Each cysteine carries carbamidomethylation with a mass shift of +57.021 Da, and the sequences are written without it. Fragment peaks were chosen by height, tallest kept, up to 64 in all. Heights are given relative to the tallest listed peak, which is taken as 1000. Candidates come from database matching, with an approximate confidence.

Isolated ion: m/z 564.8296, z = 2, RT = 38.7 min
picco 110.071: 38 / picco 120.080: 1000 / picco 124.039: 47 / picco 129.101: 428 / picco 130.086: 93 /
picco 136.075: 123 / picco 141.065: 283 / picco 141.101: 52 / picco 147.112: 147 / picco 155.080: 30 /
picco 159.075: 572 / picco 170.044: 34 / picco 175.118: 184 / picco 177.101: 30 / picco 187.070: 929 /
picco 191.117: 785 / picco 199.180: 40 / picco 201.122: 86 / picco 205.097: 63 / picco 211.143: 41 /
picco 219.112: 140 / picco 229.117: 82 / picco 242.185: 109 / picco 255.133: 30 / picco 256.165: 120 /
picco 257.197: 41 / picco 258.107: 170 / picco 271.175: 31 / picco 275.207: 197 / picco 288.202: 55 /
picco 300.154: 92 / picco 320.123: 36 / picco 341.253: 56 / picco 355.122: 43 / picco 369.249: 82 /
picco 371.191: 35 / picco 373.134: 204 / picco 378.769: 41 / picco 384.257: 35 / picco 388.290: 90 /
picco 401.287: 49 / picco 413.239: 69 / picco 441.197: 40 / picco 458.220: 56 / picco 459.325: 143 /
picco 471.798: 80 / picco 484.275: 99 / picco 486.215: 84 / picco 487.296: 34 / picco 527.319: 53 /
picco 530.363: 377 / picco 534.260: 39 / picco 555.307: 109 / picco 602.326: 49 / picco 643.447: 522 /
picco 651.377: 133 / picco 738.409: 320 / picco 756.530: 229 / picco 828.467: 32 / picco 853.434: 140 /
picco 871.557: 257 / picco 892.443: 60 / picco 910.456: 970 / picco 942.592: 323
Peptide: GEADILAALKK
Confidence: firm
Molecular formula: C50H89N13O16; Calculated monoisotopic mass: 1127.6550 Da; Precursor error: -9.2 ppm; Matched intensity: 52%; Bond coverage: 9 of 10; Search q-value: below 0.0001; Protein's organism: Homo sapiens; Neutral mass: 1127.645 Da; Residues the ladder does not order: G1-E2
Ions assigned:
147.112 y1
275.207 y2
388.290 y3
459.325 y4
530.363 y5
643.447 y6
756.530 y7
378.769 y7++
871.557 y8
942.592 y9
471.798 y9++
187.070 b2
258.107 b3
373.134 b4
486.215 b5
129.101 y1-H2O
130.086 y1-NH3
257.197 y2-H2O
527.319 y10-H2O++
355.122 b4-H2O
159.075 a2
458.220 a5
201.122 internal DI-CO
229.117 internal DI
242.185 internal LK
256.165 internal LAA
300.154 internal ADI
369.249 internal ILAA
384.257 internal AALK
413.239 internal ADIL

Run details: Species of origin: Homo sapiens. Experimental condition: strain: A549; material: cell lysate immunoprecipitate; extract: anti-FLAG immunoprecipitation. Proteins were cut into peptides with trypsin. MS/MS on Orbitrap Exploris 480, fragmentation by HCD.